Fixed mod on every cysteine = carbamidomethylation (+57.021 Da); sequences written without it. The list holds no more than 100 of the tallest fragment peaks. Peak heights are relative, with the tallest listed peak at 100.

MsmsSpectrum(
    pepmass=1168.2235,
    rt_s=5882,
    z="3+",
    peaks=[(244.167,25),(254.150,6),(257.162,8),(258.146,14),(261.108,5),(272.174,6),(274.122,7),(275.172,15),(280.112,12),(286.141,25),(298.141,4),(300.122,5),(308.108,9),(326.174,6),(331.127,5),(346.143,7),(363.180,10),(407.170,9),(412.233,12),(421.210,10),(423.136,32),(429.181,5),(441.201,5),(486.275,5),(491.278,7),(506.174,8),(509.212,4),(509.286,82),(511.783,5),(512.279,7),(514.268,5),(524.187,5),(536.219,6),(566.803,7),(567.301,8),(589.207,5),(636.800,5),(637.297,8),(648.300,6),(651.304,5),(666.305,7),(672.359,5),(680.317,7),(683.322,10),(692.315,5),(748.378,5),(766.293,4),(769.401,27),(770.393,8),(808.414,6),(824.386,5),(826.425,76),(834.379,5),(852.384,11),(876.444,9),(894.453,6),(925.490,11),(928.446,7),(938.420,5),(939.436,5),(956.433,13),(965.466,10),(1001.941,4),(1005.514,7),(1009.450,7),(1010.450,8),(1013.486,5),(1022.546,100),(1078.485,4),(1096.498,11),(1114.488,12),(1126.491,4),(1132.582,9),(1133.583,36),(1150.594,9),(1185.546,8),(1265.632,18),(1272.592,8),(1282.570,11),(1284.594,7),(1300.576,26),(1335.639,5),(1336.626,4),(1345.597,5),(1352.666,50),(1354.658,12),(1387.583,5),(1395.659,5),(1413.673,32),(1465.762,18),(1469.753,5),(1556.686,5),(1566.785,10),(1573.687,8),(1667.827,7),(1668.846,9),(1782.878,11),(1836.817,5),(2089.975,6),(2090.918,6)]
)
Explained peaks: 275.172 (y2 +QK), 412.233 (y3 +H), 509.286 (y4 +P), 672.359 (y5 +Y), 769.401 (y6 +P), 826.425 (y7 +G), 925.490 (y8 +V), 1022.546 (y9 +P), 511.783 (y9^2), 1150.594 (y10 +Q), 1265.632 (y11 +D), 1352.666 (y12 +S), 1465.762 (y13 +L), 1566.785 (y14 +T), 1667.827 (y15 +T), 1782.878 (y16 +D), 965.466 (y17^2 +F), 2089.975 (y18 +C), 286.141 (b3 +VEG), 683.322 (b6 +YPH), 956.433 (b8 +SW), 1114.488 (b10 +GT), 1300.576 (b11 +W), 1413.673 (b12 +I), 1573.687 (b13 +C), 257.162 (y2-18), 491.278 (y4-18), 1005.514 (y9-17), 1133.583 (y10-17), 567.301 (y10-17^2), 1335.639 (y12-17), 938.420 (b8-18), 1096.498 (b10-18), 1282.570 (b11-18), 1395.659 (b12-18), 1010.450 (b17-18^2), 258.146 (a3), 1272.592 (a11), 254.150 (int. PVG), 274.122 (int. SW), 280.112 (int. CF-28), 308.108 (int. CF), 331.127 (int. SDQ), 363.180 (int. PHQ), 423.136 (int. CFD), 514.268 (int. PVGPY), 524.187 (int. CFDT), 536.219 (int. ICFD), 666.305 (int. PHSWGT)
Top candidate: VEGYPHSWGTWICFDTTLSDQPVGPYPHQK
Estimated probability: 0.90
Monoisotopic mass: 3501.6088 Da
Precursor mass error: +11.4 ppm
Share of listed intensity explained: 72%
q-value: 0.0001
Taxon: Kuenenia stuttgartiensis

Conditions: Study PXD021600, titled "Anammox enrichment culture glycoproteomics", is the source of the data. Species listed for the study: Candidatus Kuenenia stuttgartensis and Candidatus Brocadia sapporoensis. Sample conditions: material: enrichment culture biomass. Proteolytic enzyme: trypsin. Instrument and fragmentation method: Q Exactive, HCD.